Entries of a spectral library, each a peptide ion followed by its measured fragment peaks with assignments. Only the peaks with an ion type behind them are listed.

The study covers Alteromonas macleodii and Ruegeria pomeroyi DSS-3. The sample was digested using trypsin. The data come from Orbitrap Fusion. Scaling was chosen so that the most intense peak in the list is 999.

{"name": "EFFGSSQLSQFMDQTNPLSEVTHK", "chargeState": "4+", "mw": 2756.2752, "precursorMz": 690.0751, "mz": [183.149,198.087,201.123,211.144,216.098,229.118,239.113,244.092,247.074,249.123,259.110,266.161,274.120,277.117,284.171,292.130,329.183,363.166,375.133,385.219,394.141,406.176,455.753,463.197,484.290,550.227,613.329,618.817,684.840,685.343,700.360,750.357,813.449,823.894,824.388,879.411,892.491,896.421,910.498,1024.543,1125.587,1368.671,1369.682], "intensity": [156,167,331,95,523,210,128,220,87,509,120,126,130,227,255,84,109,165,88,282,86,180,181,198,157,135,148,112,96,110,614,145,118,156,175,120,86,82,999,272,252,126,143], "annotation": ["internal PL-28","internal SQ-18","internal LS","internal PL","internal SQ","internal EV","internal TH","internal DQ","internal MD","a2","b2-18","y2-18","internal FGS-18","b2","y2","internal FGS","internal SQL","internal SQF","internal MDQ","y3","internal FMD","b3-18","y8^2+","b4-18","y4","b5-18","y5","y11-17^2+","y12^2+","y12^2+ iso1","y6","y13^2+","y7","y14^2+","y14^2+ iso1","y15-17^2+","y8-18","b8","y8","y9","y10","y12","y12 iso1"]}
Match confidence: high, 99%